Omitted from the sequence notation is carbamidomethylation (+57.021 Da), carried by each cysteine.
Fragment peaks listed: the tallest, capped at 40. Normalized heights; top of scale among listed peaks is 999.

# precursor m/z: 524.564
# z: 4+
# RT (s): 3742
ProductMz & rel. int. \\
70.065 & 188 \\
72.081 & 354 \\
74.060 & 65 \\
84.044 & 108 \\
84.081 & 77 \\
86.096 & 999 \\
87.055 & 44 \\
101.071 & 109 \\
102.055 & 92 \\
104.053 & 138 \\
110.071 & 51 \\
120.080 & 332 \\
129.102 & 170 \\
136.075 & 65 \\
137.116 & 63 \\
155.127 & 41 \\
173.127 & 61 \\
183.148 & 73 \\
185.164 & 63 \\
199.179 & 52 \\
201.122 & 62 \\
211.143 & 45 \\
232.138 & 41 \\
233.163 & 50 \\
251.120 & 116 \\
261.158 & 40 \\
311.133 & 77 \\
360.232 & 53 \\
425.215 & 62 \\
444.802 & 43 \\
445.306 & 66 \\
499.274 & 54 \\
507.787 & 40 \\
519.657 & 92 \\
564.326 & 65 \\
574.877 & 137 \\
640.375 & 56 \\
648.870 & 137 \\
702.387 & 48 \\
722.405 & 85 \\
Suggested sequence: LRQLEKSLLQALNEVKGR
Match confidence: 90%
Runners-up: none close
Modified residues: none
Intensity explained: 47%
Bonds covered: 6 of 17
Source protein: Cytoplasmic dynein 1 heavy chain 1 (DYNC1H1, Q14204)
Measured neutral mass: 2094.227 Da
Order not fixed by the main ion series: L1-E5, K6-L8, Q10-L12, N13-V15, G17-R18
Peak assignments:
y2 232.14
y3 360.23
y6 702.39
y9++ 507.79
y10++ 564.33
b5 640.38
y9-NH3++ 499.27
immonium V 72.08
immonium E-H2O 84.04
immonium K-NH3 84.08
immonium L/I 86.10
immonium N 87.06
immonium Q 101.07
immonium E 102.06

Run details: The sample was taken from Homo sapiens. Experimental condition: strain: U2OS; material: cells; method: SILAC labelling, Q Exactive. The sample was digested using trypsin. Tandem mass spectra were obtained by HCD.